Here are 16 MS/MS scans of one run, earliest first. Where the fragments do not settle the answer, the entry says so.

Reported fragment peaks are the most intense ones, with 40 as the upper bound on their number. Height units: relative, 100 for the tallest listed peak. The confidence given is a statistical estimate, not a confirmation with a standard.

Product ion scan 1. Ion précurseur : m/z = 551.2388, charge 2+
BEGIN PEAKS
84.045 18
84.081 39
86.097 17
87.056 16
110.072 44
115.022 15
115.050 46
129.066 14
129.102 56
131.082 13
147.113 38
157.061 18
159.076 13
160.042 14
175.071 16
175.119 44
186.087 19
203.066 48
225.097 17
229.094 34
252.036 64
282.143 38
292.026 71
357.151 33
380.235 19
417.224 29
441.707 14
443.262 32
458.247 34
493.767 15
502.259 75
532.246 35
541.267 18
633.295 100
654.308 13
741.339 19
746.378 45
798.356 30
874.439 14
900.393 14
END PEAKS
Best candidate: SDTGSSGEAYK
Posterior probability: 90%
Molecular formula: C44H68N12O21
Bond coverage: 5 of 10
Organism: Mus musculus
Observed mass: 1100.463 Da
Peak labels: immonium E-H2O = 84.045; immonium K-NH3 = 84.081; y(1)-H2O = 129.102; y(1) = 147.113; a(2) = 175.071; b(2) = 203.066; y(6) = 654.308; y(7) = 741.339; y(8) = 798.356

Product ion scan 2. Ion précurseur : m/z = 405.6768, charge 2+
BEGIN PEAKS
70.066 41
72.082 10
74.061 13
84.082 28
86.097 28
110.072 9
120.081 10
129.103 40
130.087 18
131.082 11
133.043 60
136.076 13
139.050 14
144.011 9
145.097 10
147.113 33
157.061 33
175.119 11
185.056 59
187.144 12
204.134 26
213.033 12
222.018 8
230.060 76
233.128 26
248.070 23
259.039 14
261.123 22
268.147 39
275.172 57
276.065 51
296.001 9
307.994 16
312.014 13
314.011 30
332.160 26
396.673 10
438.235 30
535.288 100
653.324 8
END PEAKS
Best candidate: C[Carbamidomethyl]DPYAGK
Posterior probability: 99%
Molecular formula: C34H51N9O12S
Bond coverage: 5 of 6
Organism: Mus musculus
Observed mass: 809.339 Da
Peak labels: immonium P = 70.066; immonium K-NH3 = 84.082; y(1)-H2O = 129.103; y(1)-NH3 = 130.087; a(1) = 133.043; immonium Y = 136.076; y(1) = 147.113; y(2) = 204.134; int. PY-CO = 233.128; a(2) = 248.070; int. PY = 261.123; y(5)++ = 268.147; y(3) = 275.172; b(2) = 276.065; int. PYA = 332.160; prec-H2O++ = 396.673; y(4) = 438.235; y(5) = 535.288

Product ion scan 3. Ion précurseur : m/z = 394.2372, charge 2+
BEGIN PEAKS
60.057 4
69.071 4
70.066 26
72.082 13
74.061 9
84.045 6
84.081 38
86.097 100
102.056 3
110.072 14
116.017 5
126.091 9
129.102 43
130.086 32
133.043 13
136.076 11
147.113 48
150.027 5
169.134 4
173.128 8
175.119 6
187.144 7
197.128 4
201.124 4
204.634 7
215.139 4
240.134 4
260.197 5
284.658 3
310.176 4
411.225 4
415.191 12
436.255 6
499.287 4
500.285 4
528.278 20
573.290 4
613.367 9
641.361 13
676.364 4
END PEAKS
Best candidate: KKDPATK
Posterior probability: 30%
Observed mass: 786.460 Da
Peak labels: immonium P = 70.066; immonium T = 74.061; immonium K-NH3 = 84.081; y(1)-H2O = 129.102; y(1)-NH3 = 130.086; y(1) = 147.113; a(6) = 613.367; b(6) = 641.361

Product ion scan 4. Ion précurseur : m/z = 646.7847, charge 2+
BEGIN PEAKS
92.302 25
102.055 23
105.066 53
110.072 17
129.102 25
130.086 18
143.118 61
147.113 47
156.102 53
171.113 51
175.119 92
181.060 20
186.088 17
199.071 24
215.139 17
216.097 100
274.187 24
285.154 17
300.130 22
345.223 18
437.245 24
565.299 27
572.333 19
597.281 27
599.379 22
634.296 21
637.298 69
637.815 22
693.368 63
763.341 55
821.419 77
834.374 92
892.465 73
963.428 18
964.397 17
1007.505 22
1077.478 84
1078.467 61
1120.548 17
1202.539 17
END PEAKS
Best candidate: SQNEAEC[Carbamidomethyl]EGLR
Posterior probability: 99%
Molecular formula: C49H81N17O22S
Bond coverage: 7 of 10
Organism: Mus musculus
Observed mass: 1291.555 Da
Peak labels: immonium E = 102.055; y(1) = 175.119; b(2)-NH3 = 199.071; b(2) = 216.097; y(3) = 345.223; y(5) = 634.296; y(6) = 763.341; y(7) = 834.374; y(8) = 963.428; y(9) = 1077.478
Likely also present: VANNAQQQYVR (2+), giving b(2) = 171.113; y(2) = 274.187; b(3) = 285.154; y(5) = 693.368; y(7) = 892.465; y(9) = 1120.548

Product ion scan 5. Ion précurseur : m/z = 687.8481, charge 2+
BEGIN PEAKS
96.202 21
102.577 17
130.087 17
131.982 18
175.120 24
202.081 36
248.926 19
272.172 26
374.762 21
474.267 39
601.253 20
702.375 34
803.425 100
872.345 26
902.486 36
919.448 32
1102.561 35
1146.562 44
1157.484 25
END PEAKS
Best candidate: NSAEAVTEVPTTR
Posterior probability: 99%
Molecular formula: C56H95N17O23
Bond coverage: 7 of 12
Organism: Mus musculus
Observed mass: 1373.682 Da
Peak labels: y(1) = 175.120; b(2) = 202.081; y(4) = 474.267; y(6) = 702.375; y(7) = 803.425; y(8) = 902.486; y(10) = 1102.561

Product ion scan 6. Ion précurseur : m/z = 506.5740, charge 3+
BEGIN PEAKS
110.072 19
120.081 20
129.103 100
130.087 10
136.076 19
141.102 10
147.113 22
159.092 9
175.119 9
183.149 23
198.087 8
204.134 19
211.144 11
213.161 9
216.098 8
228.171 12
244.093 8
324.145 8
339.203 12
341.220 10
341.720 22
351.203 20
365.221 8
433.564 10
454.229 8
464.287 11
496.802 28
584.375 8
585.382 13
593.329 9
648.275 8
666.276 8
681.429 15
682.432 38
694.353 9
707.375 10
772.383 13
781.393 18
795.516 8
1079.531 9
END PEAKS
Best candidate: HPESNTAGMDIFAK
Posterior probability: 90%
Molecular formula: C65H100N18O22S
Bond coverage: 4 of 13
Organism: Mus musculus
Observed mass: 1516.700 Da
Peak labels: immonium H = 110.072; immonium F = 120.081; y(1)-H2O = 129.103; y(1)-NH3 = 130.087; y(1) = 147.113; y(3) = 365.221; y(5) = 593.329; b(6)-H2O = 648.275; y(7) = 781.393

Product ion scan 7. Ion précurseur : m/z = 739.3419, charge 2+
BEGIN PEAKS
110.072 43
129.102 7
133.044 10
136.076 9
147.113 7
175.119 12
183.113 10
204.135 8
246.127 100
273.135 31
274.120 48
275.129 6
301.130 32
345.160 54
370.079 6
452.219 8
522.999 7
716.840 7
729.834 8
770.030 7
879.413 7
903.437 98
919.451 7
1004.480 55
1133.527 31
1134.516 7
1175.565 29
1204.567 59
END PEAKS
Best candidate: C[Carbamidomethyl]LAETPLC[Carbamidomethyl]GATER
Posterior probability: 90%
Molecular formula: C59H100N18O22S2
Bond coverage: 5 of 12
Organism: Mus musculus
Observed mass: 1476.669 Da
Peak labels: a(1) = 133.044; y(1) = 175.119; a(2) = 246.127; b(2) = 274.120; b(3) = 345.160; y(8)++ = 452.219; y(8) = 903.437; y(9) = 1004.480; y(10) = 1133.527; y(11) = 1204.567

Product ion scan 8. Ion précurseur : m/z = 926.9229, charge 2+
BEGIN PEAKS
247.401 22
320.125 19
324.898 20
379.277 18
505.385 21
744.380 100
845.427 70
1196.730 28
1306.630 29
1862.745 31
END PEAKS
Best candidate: GMVDGSTC[Carbamidomethyl]TVTPNPNFR
Posterior probability: 60%
Observed mass: 1851.831 Da
Peak labels: y(6) = 744.380; y(7) = 845.427; y(11) = 1306.630

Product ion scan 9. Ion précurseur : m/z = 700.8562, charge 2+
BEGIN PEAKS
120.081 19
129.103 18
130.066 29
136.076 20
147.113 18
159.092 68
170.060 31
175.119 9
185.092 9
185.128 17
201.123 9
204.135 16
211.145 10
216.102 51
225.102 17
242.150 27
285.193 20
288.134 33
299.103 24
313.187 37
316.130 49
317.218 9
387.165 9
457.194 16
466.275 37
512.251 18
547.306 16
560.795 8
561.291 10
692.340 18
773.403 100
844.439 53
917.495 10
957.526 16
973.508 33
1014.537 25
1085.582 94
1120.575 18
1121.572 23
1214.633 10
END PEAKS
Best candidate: WEAGLAPETELGK
Posterior probability: 99%
Molecular formula: C63H97N15O21
Bond coverage: 10 of 12
Organism: Mus musculus
Observed mass: 1399.698 Da
Peak labels: y(1)-H2O = 129.103; y(1) = 147.113; immonium W = 159.092; int. LA = 185.128; y(2) = 204.135; int. AGL = 242.150; a(2) = 288.134; int. AGLA = 313.187; b(2) = 316.130; y(3) = 317.218; b(3) = 387.165; int. PETE = 457.194; y(5) = 547.306; prec-NH3++ = 692.340; y(7) = 773.403; y(8) = 844.439; y(9) = 957.526; y(10) = 1014.537; y(11) = 1085.582; y(12) = 1214.633

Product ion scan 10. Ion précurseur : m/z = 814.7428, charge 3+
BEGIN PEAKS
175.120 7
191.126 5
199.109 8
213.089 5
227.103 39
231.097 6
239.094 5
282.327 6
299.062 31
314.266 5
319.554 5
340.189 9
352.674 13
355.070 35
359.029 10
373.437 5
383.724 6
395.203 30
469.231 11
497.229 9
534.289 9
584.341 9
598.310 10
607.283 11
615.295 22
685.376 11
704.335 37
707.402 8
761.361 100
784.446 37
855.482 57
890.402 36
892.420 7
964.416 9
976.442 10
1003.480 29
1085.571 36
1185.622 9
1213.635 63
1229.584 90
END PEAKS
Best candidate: RWQLTVATEQPELEGPPDGYR
Posterior probability: 99%
Molecular formula: C108H164N30O35
Bond coverage: 13 of 20
Organism: Mus musculus
Observed mass: 2441.207 Da
Peak labels: y(1) = 175.120; int. PE-CO = 199.109; int. PD = 213.089; int. PE = 227.103; int. TE = 231.097; int. PEL = 340.189; y(6)++ = 352.674; b(6)-H2O++ = 383.724; y(3) = 395.203; int. PELE = 469.231; b(9)-H2O++ = 534.289; b(4) = 584.341; b(10)-H2O++ = 598.310; y(5) = 607.283; y(11)++ = 615.295; b(5) = 685.376; y(6) = 704.335; y(7) = 761.361; b(6) = 784.446; b(7) = 855.482; y(8) = 890.402; y(9) = 1003.480; b(9) = 1085.571; b(10) = 1213.635; y(11) = 1229.584

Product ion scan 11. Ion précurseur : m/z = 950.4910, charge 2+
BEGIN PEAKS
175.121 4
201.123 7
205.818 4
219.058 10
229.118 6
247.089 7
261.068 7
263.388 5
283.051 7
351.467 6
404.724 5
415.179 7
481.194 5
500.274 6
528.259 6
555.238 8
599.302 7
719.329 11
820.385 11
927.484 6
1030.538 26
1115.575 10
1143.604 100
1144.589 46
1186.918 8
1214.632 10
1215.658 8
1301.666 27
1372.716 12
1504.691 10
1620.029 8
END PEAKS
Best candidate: DLEGLASAPIITGSQADGGK
Posterior probability: 90%
Molecular formula: C80H134N22O31
Bond coverage: 8 of 19
Organism: Mus musculus
Observed mass: 1898.967 Da
Peak labels: a(2) = 201.123; b(2) = 229.118; b(4) = 415.179; b(5) = 528.259; b(6) = 599.302; y(8) = 719.329; y(9) = 820.385; y(12) = 1143.604; y(13) = 1214.632; y(14) = 1301.666; y(15) = 1372.716

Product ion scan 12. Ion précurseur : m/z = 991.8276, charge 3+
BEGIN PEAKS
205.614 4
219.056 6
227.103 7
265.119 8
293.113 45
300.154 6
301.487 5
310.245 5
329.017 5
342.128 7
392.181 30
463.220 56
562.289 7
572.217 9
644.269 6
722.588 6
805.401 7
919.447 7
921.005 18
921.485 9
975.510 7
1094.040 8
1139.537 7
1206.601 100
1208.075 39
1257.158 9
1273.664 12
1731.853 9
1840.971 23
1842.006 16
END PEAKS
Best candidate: YEVAVPEDTEPEVEILQISAVDRDEK
Posterior probability: 90%
Molecular formula: C129H205N31O49
Bond coverage: 7 of 25
Organism: Mus musculus
Observed mass: 2972.461 Da
Peak labels: int. PE = 227.103; a(2) = 265.119; b(2) = 293.113; int. EVA = 300.154; int. PED = 342.128; b(3) = 392.181; b(4) = 463.220; b(5) = 562.289; int. PEDTE = 572.217; y(8) = 919.447; y(21)++ = 1206.601; y(11) = 1273.664; y(16) = 1840.971

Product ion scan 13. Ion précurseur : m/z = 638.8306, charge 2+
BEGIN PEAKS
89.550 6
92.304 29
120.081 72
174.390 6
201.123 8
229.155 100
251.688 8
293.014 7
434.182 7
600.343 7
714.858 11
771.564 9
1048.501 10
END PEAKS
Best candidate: TVWFSVAPC[Carbamidomethyl]LP
Posterior probability: 60%
Observed mass: 1275.647 Da
Peak labels: immonium F = 120.081; b(2) = 201.123; y(2) = 229.155; b(9) = 1048.501

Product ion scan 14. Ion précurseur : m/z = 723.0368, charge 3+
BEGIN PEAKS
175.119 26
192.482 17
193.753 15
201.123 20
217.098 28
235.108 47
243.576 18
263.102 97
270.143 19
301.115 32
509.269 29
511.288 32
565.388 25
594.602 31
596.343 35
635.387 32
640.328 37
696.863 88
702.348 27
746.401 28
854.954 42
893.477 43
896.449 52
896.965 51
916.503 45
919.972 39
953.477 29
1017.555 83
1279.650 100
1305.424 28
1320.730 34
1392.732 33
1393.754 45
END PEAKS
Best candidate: FDLGQDVIDFTGHSLALYR
Posterior probability: 99%
Molecular formula: C99H147N25O30
Bond coverage: 9 of 18
Organism: Mus musculus
Observed mass: 2166.089 Da
Peak labels: y(1) = 175.119; int. SL = 201.123; a(2) = 235.108; b(2) = 263.102; int. GQD = 301.115; y(9)++ = 509.269; y(5) = 635.387; y(11)++ = 640.328; y(12)++ = 696.863; y(13)++ = 746.401; y(16)++ = 896.449; y(8) = 916.503; y(9) = 1017.555; y(11) = 1279.650; y(12) = 1392.732

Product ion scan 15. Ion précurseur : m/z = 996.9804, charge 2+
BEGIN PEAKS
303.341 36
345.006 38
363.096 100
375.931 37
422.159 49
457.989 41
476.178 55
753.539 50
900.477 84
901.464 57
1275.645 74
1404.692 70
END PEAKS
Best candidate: C[Carbamidomethyl]SDLLEDIFGPLEEEVK
Posterior probability: 90%
Molecular formula: C87H137N19O32S
Bond coverage: 5 of 16
Organism: Mus musculus
Observed mass: 1991.946 Da
Peak labels: b(3) = 363.096; b(4) = 476.178; y(8) = 900.477; y(11) = 1275.645; y(12) = 1404.692

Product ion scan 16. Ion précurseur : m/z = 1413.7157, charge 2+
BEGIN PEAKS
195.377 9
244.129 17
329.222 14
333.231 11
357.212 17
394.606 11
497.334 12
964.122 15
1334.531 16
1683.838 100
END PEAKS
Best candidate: TAAIITADGSEIPASTLMDTLLMTDFK
Posterior probability: 60%
Observed mass: 2825.417 Da
Peak labels: b(3) = 244.129; b(4) = 357.212; y(15) = 1683.838

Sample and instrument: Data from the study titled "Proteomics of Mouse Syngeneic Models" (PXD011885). This sample is of Mus musculus origin. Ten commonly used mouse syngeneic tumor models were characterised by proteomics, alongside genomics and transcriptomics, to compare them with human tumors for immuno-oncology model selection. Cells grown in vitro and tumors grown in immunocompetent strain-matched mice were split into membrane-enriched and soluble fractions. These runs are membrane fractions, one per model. The sample: strain: EMT6; tumor type: breast cancer; extract: membrane-enriched fraction. The protease used was trypsin. These are HCD spectra acquired on Q Exactive.